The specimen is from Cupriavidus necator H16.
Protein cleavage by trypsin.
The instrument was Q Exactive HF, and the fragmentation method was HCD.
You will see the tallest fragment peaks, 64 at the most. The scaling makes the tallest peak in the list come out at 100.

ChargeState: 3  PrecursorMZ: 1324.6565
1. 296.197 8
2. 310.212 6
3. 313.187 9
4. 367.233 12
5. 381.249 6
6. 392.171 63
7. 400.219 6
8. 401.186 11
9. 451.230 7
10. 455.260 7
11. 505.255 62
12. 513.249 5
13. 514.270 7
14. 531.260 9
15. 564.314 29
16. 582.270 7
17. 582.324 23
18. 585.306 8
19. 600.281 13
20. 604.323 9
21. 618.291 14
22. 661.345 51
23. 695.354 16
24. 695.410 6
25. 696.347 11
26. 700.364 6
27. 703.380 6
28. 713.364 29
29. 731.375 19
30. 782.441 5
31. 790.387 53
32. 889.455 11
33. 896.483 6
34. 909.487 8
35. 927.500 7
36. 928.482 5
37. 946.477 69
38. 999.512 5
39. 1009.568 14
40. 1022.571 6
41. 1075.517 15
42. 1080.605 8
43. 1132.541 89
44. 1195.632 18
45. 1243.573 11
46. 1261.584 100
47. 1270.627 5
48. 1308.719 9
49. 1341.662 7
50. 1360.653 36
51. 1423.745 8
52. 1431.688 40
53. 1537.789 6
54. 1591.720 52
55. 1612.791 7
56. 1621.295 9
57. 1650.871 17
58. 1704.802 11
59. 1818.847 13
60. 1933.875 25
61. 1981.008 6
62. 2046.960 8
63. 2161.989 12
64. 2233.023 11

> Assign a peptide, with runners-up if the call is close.
1. LAQSMSIPVIASGGLSNLADIDNLC(cam)AVEGEGVEGVIC(cam)GR, probability 99%

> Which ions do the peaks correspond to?
392.171 = y3, 505.255 = y4, 604.323 = y5, 661.345 = y6, 790.387 = y7, 889.455 = y8, 946.477 = y9, 1075.517 = y10, 1132.541 = y11, 1261.584 = y12, 1360.653 = y13, 1431.688 = y14, 1591.720 = y15, 1704.802 = y16, 1818.847 = y17, 1933.875 = y18, 2046.960 = y19, 2161.989 = y20, 2233.023 = y21, 1621.295 = y32^2+, 313.187 = b3, 400.219 = b4, 531.260 = b5, 618.291 = b6, 731.375 = b7, 927.500 = b9, 1243.573 = y12-H2O, 1612.791 = y32-NH3^2+, 513.249 = b5-H2O, 600.281 = b6-H2O, 713.364 = b7-H2O, 909.487 = b9-H2O, 1022.571 = b10-H2O, 703.380 = a7, 310.212 = internal-IPV, 381.249 = internal-PVIA

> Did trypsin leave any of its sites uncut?
The peptide contains none.